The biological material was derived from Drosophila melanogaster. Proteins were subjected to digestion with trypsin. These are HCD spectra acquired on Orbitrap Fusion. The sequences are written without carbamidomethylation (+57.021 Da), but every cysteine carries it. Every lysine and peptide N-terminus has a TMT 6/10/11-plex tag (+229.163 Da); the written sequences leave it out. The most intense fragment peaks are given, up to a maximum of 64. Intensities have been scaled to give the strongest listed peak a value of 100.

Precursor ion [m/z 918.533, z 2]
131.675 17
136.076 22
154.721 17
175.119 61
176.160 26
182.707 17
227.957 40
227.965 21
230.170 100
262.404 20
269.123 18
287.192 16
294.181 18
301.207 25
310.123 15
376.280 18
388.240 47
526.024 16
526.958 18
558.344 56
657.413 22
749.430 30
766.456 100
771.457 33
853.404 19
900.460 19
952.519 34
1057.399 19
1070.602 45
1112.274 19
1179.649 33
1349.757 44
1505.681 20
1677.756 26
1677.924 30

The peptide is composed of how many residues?
Residue count: 16.

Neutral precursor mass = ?
1835.051 Da; that is (m/z − 1.00728) times 2.

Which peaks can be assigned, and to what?
175.119 is y1, 766.456 is y7, 952.519 is y9, 1179.649 is y11, 1349.757 is y13, 301.207 is b1, 388.240 is b2, 558.344 is b4, 657.413 is b5, 771.457 is b6, 1070.602 is b9, 749.430 is y7-NH3, 294.181 is PPV internal, 230.170 is cleaved tag

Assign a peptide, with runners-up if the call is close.
ASVAVNLGEPPVQIGR
Certainty: 99%

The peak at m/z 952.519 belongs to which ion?
The identity of the m/z 952.519 peak is y9: the last 9 residues (GEPPVQIGR), charge 1+.

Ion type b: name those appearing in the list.
b1, b2, b4, b5, b6 and b9.

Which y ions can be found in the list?
y1, y7, y9, y11 and y13.

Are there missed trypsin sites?
Count: 0.